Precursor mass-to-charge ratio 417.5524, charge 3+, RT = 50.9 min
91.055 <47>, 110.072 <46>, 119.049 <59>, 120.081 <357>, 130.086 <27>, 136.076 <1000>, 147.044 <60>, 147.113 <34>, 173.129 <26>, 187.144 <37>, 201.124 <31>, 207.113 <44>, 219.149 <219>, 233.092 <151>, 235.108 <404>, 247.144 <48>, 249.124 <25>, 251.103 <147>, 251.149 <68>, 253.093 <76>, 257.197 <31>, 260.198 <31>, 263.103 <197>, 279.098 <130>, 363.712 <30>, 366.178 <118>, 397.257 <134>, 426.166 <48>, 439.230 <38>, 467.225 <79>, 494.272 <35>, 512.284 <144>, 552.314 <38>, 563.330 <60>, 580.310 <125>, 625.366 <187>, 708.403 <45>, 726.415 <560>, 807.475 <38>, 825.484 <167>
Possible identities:
  YDFVTLDHLK | near certain, 99%
Calculated mass: 1249.6343 Da
Error: +0.9 ppm
Intensity explained: 86%
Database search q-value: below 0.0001
Protein: beta-galactosidase (SMACR_06980, A0A8S8ZLJ7)
Taxon: Sordaria macrospora
Order not fixed by the main ion series: Y1-D2
Marked peaks:
91.055 <47> [?], 110.072 <46> [imm(H)], 119.049 <59> [?], 120.081 <357> [imm(F)], 130.086 <27> [y1-NH3], 136.076 <1000> [imm(Y)], 147.044 <60> [?], 147.113 <34> [y1], 173.129 <26> [int. VT-CO], 187.144 <37> [?], 201.124 <31> [int. VT], 207.113 <44> [?], 219.149 <219> [int. FV-CO], 233.092 <151> [?], 235.108 <404> [int. DF-CO], 247.144 <48> [int. FV], 249.124 <25> [?], 251.103 <147> [a2], 251.149 <68> [int. HL], 253.093 <76> [int. DH], 257.197 <31> [?], 260.198 <31> [y2], 263.103 <197> [int. DF], 279.098 <130> [b2], 363.712 <30> [y6++], 366.178 <118> [int. LDH], 397.257 <134> [y3], 426.166 <48> [b3], 439.230 <38> [?], 467.225 <79> [int. TLDH], 494.272 <35> [y4-H2O], 512.284 <144> [y4], 552.314 <38> [?], 563.330 <60> [?], 580.310 <125> [?], 625.366 <187> [y5], 708.403 <45> [y6-H2O], 726.415 <560> [y6], 807.475 <38> [y7-H2O], 825.484 <167> [y7]

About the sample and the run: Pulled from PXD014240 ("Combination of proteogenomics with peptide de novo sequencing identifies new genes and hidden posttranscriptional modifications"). Species of origin: Sordaria macrospora. The digest was prepared with trypsin.